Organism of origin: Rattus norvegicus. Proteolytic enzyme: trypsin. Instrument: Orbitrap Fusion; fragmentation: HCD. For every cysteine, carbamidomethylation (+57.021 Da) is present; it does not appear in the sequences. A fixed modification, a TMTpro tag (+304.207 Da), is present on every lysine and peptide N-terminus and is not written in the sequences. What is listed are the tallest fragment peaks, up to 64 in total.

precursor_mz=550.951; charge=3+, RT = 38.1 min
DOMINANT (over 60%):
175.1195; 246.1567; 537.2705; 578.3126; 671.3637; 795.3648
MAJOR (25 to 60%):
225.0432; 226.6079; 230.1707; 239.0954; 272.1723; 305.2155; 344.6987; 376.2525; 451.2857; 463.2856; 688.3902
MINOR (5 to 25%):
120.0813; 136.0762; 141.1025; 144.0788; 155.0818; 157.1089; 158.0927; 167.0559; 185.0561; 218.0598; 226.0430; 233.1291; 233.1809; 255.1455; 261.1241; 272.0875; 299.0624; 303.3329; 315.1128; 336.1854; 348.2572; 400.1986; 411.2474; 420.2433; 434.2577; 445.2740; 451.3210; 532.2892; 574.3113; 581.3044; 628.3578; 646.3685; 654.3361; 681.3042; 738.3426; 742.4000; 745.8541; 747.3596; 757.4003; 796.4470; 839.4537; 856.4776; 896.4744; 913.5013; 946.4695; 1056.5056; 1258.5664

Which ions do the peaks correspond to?
175.1195 y1 +R | 272.1723 y2 +P | 688.3902 y5 +PYR | 344.6987 y5++ | 856.4776 y7 +PA | 913.5013 y8 +G | 537.2705 y9++ +C | 376.2525 b1 +A | 463.2856 b2 +S | 578.3126 b3 +D | 738.3426 b4 +C | 795.3648 b5 +G | 157.1089 y1-H2O | 158.0927 y1-NH3 | 255.1455 y2-NH3 | 411.2474 y3-NH3 | 574.3113 y4-NH3 | 671.3637 y5-NH3 | 336.1854 y5-NH3++ | 742.4000 y6-NH3 | 839.4537 y7-NH3 | 896.4744 y8-NH3 | 1056.5056 y9-NH3 | 1258.5664 y11-NH3 | 445.2740 b2-H2O | 348.2572 a1 | 155.0818 GP internal | 218.0598 CG internal | 233.1291 PY-CO internal | 261.1241 PY internal | 315.1128 CGP internal | 136.0762 immonium Y | 305.2155 cleaved tag

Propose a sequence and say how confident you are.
{"ASDCGPAPYRPR": 0.99}

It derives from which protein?
SH2 domain containing 5 (Sh2d5, A0A096MJD8), residues 67 to 78.

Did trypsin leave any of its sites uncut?
It has none.